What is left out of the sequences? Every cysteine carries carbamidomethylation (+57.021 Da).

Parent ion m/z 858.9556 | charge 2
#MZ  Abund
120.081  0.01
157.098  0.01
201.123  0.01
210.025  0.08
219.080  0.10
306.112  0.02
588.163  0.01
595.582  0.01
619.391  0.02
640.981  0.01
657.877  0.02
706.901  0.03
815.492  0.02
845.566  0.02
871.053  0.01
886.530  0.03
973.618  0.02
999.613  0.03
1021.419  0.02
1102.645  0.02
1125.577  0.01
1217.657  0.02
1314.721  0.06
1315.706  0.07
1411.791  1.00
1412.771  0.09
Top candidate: M[+15.9949]ASPPDEGALIAFLLR 90%
PTMs: oxidation on M1 | Chemical formula: C77H125N19O23S | Mass error: +2.9 ppm | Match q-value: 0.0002 | Observed mass: 1715.897 Da | Order not shown by the fragments: M1-A2, P5-D6, G8-A9, A12-R16
Labelled peaks: 120.08 is imm. F | 219.08 is b2 | 306.11 is b3 | 619.39 is y5 | 657.88 is y12^2+ | 845.57 is y7 | 973.62 is y9 | 1102.65 is y10 | 1314.72 is y12 | 1411.79 is y13

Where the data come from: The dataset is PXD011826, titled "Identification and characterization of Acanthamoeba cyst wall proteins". Sampled organism(s): Acanthamoeba castellanii str. Neff. Proteomic identification of cyst wall proteins of Acanthamoeba castellanii from purified mature cyst walls. Biological replicates were digested in solution or in gel with trypsin or chymotrypsin and analysed by LC-MS/MS to identify lectin families. Conditions of this sample: strain: Neff; material: purified mature cyst walls. Digestion: trypsin.